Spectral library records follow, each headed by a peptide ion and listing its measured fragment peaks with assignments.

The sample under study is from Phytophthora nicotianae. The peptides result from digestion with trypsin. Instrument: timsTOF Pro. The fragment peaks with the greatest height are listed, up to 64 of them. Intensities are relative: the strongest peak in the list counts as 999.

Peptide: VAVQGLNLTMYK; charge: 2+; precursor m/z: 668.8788
270.183	17	b3
310.177	31	y2
384.194	32	?
408.229	21	?
438.252	18	?
441.225	96	y3
453.287	20	?
455.267	18	b5
460.234	24	?
464.254	24	?
467.278	25	?
481.279	18	?
499.293	46	?
509.285	26	?
517.256	27	?
534.285	37	y9^2+
536.290	16	?
542.267	213	y4
543.260	21	?
568.347	20	b6
575.307	26	y10-NH3^2+
582.349	22	?
584.319	27	?
591.317	21	?
592.304	44	?
595.300	22	?
597.304	52	?
609.363	49	?
611.328	36	?
619.334	21	y11^2+
655.352	39	y5
656.348	65	?
723.350	21	?
740.389	24	?
747.397	19	?
758.396	23	?
761.442	38	?
769.395	319	y6
771.369	34	?
795.482	49	b8
798.418	24	?
815.416	33	?
819.442	28	?
841.435	29	?
858.478	16	?
882.480	148	y7
886.444	23	?
903.438	20	?
905.471	17	?
921.484	25	y8-H2O
939.500	999	y8
941.503	36	?
983.561	20	?
1049.580	192	?
1050.536	211	y9-NH3
1053.634	26	?
1067.560	537	y9
1166.633	253	y10
1168.628	23	?
1219.662	36	y11-H2O
1237.662	61	y11
1318.702	181	?
2103.095	32	?
2137.121	17	?
Conf.: probable

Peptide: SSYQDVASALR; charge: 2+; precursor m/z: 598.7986
292.131	61	int. YQ
298.141	14	?
320.128	51	b3-H2O
338.143	28	?
343.173	18	?
355.168	60	?
359.242	22	y3
407.158	16	int. YQD
446.275	170	y4
456.307	14	?
466.196	50	b4
478.231	28	?
487.188	16	?
494.209	21	?
503.252	86	y9-NH3^2+
506.225	36	int. YQDV
517.313	470	y5
528.179	15	?
555.307	46	?
560.660	116	?
560.992	39	?
561.330	22	?
564.221	36	?
566.249	24	?
581.226	124	b5
589.299	32	?
591.255	22	?
593.255	16	?
606.239	17	?
616.381	336	y6
634.286	33	?
644.271	40	?
652.289	31	?
662.276	47	b6-H2O
664.284	48	?
680.299	57	b6
712.404	40	?
714.403	25	?
731.408	999	y7
737.386	19	?
751.333	29	b7
752.405	18	?
792.464	25	?
838.357	18	b8
839.972	42	?
840.493	106	?
842.443	205	y8-NH3
859.465	746	y8
869.433	13	?
890.436	28	?
899.394	17	?
911.533	48	?
954.584	19	?
1005.506	20	y9-NH3
1006.507	27	?
1022.534	422	y9
1092.540	28	y10-NH3
1119.516	28	?
1178.581	40	?
1196.590	325	precursor
1453.796	28	?
1511.870	95	?
1581.908	123	?
1681.947	33	?
Conf.: secure

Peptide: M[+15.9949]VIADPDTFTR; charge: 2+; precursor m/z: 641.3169
219.126	44	?
244.118	24	?
247.114	51	b2
296.199	45	b3-CH4SO
301.163	58	?
303.154	32	?
332.200	62	a3
360.197	307	b3
421.214	24	?
488.292	30	?
500.706	29	?
513.718	29	?
524.284	26	y4
535.267	30	?
546.260	100	b5
563.310	24	?
596.255	56	?
597.752	25	?
599.644	34	?
599.983	47	?
600.315	33	?
605.654	27	?
606.000	46	?
621.655	42	?
622.306	38	?
622.824	64	?
623.766	28	?
639.319	30	y5
665.343	30	?
700.862	129	?
703.374	40	?
703.666	29	?
713.372	40	?
719.342	27	y6-NH3
736.366	521	y6
742.836	25	?
755.325	24	?
757.901	56	?
759.392	36	?
760.421	56	?
776.911	26	?
785.911	56	?
821.417	26	?
834.387	29	?
851.393	363	y7
859.385	44	b8
860.499	33	?
915.556	62	?
922.429	870	y8
1007.572	24	?
1035.523	467	y9
1036.511	110	?
1057.483	27	?
1111.599	44	?
1134.588	59	y10
1217.636	214	?
1264.622	110	?
1281.601	546	?
1330.688	315	?
1401.722	999	?
1515.817	265	?
1535.798	31	?
1571.825	657	?
1670.894	47	?
Conf.: secure

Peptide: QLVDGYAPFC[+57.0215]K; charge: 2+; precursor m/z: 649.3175
214.158	17	a2
242.156	18	b2
296.195	15	?
307.146	66	y2
323.205	12	b3-H2O
324.195	37	b3-NH3
341.222	38	b3
405.164	14	int. PFC[+57.0215]
407.179	24	?
438.240	26	b4-H2O
439.222	14	b4-NH3
454.215	30	y3
456.253	12	b4
461.223	11	?
495.255	17	b5-H2O
496.245	91	b5-NH3
497.255	27	?
504.213	14	?
513.269	20	b5
529.251	15	?
549.260	12	?
551.268	472	y4
613.304	45	?
622.307	236	y5
625.295	20	?
631.309	67	?
642.310	11	?
658.325	23	b6-H2O
659.305	83	b6-NH3
676.334	17	b6
729.362	115	b7-H2O
732.443	16	?
747.364	24	b7
785.370	106	y6
808.432	13	?
842.386	338	y7
845.394	24	?
882.377	13	?
910.374	13	?
937.493	12	?
940.391	22	y8-NH3
957.416	527	y8
973.471	50	b9-H2O
1039.456	11	y9-NH3
1056.486	416	y9
1100.950	11	?
1169.565	52	y10
1170.606	33	?
1264.572	16	?
1279.619	999	?
1297.630	254	precursor
1299.245	17	?
Conf.: secure

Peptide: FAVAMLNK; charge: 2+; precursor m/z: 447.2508
219.113	35	b2
261.158	15	y2
283.436	13	?
284.140	10	?
304.603	10	?
314.513	17	?
318.182	31	b3
373.191	20	int. AVAM
374.247	43	?
389.169	15	?
415.223	19	?
423.156	12	?
425.187	20	?
439.189	11	?
486.273	11	?
505.279	178	y4
555.191	10	?
559.292	16	y5-NH3
569.788	11	?
576.319	549	y5
576.410	12	?
587.310	14	?
634.329	16	?
641.370	12	?
658.354	24	y6-NH3
675.387	999	y6
677.382	18	?
743.318	12	?
746.423	698	y7
756.457	11	?
979.520	13	?
1183.328	16	?
Conf.: secure

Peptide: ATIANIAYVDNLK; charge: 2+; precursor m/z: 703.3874
268.169	54	b3-H2O
286.175	43	b3
296.168	22	?
299.175	25	?
319.212	18	?
357.213	28	b4
382.202	19	?
395.197	19	?
400.195	31	?
426.212	47	?
427.237	23	?
446.154	19	?
454.246	164	?
471.262	58	b5
472.246	39	y4-NH3
489.270	116	y4
505.260	25	?
507.771	18	?
521.312	27	?
524.329	18	?
530.289	37	?
538.339	18	?
540.326	36	?
556.336	69	?
558.747	22	?
559.282	38	?
566.326	64	b6-H2O
567.316	38	b6-NH3
584.340	45	b6
588.332	169	y5
593.338	18	?
612.263	22	?
638.352	45	b7-NH3
648.327	26	?
657.332	28	?
677.341	28	?
695.383	32	?
729.362	24	?
745.337	24	?
751.397	292	y6
773.411	19	?
802.415	23	?
806.423	19	?
822.435	999	y7
832.416	25	?
847.483	28	?
849.500	67	?
917.513	18	b9
935.521	334	y8
1032.543	37	b10
1049.568	347	y9
1051.326	18	?
1060.566	48	?
1097.594	41	?
1120.599	383	y10
1123.634	23	?
1216.656	25	y11-NH3
1233.696	45	y11
1264.696	33	?
1319.706	26	?
1325.679	24	?
1369.763	33	?
1388.755	72	?
1407.731	41	?
Conf.: secure